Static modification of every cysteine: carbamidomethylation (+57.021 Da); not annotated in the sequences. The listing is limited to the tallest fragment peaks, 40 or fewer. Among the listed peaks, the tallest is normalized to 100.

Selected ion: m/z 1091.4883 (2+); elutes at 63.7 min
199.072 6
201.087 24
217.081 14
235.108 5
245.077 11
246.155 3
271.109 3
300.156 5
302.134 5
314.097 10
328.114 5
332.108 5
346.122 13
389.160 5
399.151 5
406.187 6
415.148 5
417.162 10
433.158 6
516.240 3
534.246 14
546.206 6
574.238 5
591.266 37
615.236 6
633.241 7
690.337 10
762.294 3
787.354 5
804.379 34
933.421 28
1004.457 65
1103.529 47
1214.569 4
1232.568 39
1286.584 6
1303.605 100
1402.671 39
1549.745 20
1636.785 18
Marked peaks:
246.155 → y2+ +AR
406.187 → y3+ +C
534.246 → y5+ +GA
591.266 → y6+ +G
690.337 → y7+ +V
804.379 → y8+ +N
933.421 → y9+ +E
1004.457 → y10+ +A
1103.529 → y11+ +V
1232.568 → y12+ +E
1303.605 → y13+ +A
1402.671 → y14+ +V
1549.745 → y15+ +F
1636.785 → y16+ +S
201.087 → b2+ +AE
302.134 → b3+ +T
417.162 → b4+ +D
546.206 → b5+ +E
633.241 → b6+ +S
389.160 → y3-NH3+
574.238 → y6-NH3+
787.354 → y8-NH3+
1214.569 → y12-H2O+
1286.584 → y13-NH3+
399.151 → b4-H2O+
762.294 → b7-H2O+
199.072 → internal TD-H2O
217.081 → internal TD
235.108 → internal SF
245.077 → internal DE
300.156 → internal VAE
314.097 → internal DES-H2O
328.114 → internal ETD-H2O
332.108 → internal DES
346.122 → internal ETD
433.158 → internal TDES
Proposed sequence: AETDESFVAEVAENVGGACAR [0.99]
Chemical formula: C89H140N26O36S
Precursor error: -1.1 ppm
Matched intensity: 97%
Cleavages seen: 17 of 20
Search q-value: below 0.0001
From protein: Centrosomal protein POC5 (LMXM_36_2690, E9AT47)
Protein positions: 6-26
Organism: Leishmania mexicana
Observed mass: 2180.962 Da

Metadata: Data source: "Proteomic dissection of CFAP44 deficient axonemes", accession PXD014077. This sample is of Leishmania mexicana MHOM/GT/2001/U1103 origin. Recorded for this sample: strain: MHOM/GT/2001/U1103 Cas9 T7; material: flagellar skeletons (axonemes) of promastigotes; genotype: parental (Cas9 T7); extract: detergent- and salt-insoluble flagellar skeleton fraction. enzyme=trypsin. Run on Q Exactive, fragmented with HCD.